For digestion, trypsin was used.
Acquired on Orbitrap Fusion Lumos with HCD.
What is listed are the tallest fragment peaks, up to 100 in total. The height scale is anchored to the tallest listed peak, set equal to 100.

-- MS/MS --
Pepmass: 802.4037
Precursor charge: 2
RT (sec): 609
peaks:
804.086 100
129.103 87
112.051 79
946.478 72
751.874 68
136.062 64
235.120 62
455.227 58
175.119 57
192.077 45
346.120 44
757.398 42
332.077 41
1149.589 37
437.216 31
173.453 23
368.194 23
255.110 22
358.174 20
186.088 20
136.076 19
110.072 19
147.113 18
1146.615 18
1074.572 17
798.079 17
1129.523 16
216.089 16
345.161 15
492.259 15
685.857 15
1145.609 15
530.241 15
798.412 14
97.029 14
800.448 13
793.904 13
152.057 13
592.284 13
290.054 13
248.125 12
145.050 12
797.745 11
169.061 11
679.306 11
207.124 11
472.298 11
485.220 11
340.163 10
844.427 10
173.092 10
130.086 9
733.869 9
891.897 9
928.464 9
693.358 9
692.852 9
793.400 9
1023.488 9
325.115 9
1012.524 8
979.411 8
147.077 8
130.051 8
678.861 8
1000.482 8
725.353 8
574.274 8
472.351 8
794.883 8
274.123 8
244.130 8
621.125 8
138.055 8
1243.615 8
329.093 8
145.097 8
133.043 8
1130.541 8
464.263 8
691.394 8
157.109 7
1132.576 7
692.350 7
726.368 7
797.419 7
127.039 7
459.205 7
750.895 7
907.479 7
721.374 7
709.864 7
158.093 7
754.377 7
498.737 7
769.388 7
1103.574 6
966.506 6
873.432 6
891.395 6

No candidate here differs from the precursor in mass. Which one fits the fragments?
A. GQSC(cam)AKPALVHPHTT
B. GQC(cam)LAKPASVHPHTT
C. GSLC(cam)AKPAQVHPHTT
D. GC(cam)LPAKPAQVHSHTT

Candidate B, GQC(cam)LAKPASVHPHTT. Matching b and y ions: 8 for A, 14 for B, 6 for C and 2 for D.

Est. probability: 0.99
Assigned peaks: 358.174 = y3, 455.227 = y4, 592.284 = y5, 946.478 = y9, 1074.572 = y10, 1145.609 = y11, 709.864 = y13++, 186.088 = b2, 346.120 = b3, 459.205 = b4, 530.241 = b5, 1012.524 = b10, 1149.589 = b11, 692.350 = b13++, 340.163 = y3-H2O, 437.216 = y4-H2O, 574.274 = y5-H2O, 928.464 = y9-H2O, 169.061 = b2-NH3, 329.093 = b3-NH3, 733.869 = b14-H2O++, 158.093 = a2, 793.400 = precursor-H2O++, 345.161 = int C(cam)LA, 492.259 = int PASVH, 110.072 = immonium H, 133.043 = immonium C(cam), 692.852 = b13++ 13C, 693.358 = b13++ 13C2, 793.904 = precursor-H2O++ 13C, 1146.615 = y11 13C